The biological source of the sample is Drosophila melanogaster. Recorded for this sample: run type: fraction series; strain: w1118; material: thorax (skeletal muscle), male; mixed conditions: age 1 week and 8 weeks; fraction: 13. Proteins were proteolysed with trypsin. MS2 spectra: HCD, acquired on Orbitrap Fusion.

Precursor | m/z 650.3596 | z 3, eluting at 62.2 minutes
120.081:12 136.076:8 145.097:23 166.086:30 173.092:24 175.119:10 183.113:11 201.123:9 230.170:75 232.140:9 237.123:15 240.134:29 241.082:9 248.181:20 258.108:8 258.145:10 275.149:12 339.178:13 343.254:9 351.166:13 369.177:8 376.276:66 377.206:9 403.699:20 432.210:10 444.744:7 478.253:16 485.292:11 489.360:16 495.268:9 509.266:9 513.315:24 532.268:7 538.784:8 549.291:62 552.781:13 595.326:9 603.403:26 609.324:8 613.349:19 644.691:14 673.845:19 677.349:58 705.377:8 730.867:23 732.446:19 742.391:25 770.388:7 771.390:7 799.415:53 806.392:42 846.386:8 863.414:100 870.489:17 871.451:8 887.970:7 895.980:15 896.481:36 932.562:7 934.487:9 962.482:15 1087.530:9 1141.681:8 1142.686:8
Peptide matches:
1) [+229.1629]-LMREEESLENIK[+229.1629] 90%
Modified residues: a TMT 6/10/11-plex tag on the N-terminus and a TMT 6/10/11-plex tag on K12
Calculated mass: 1948.0705 Da
Mass error: -6.9 ppm
Observed mass: 1948.057 Da
Annotated peaks: 230.170 = tag ion, 376.276 = y1+, 603.403 = y3+, 730.867 = b10++, 673.845 = b9++, 732.446 = y4+, 489.360 = y2+, 644.691 = precursor-NH3+++, 552.781 = b7++, 509.266 = b6++, 343.254 = b1+, 1087.530 = b7-NH3+, 871.451 = b5-NH3+, 609.324 = b8++, 444.744 = b5++, 932.562 = y6+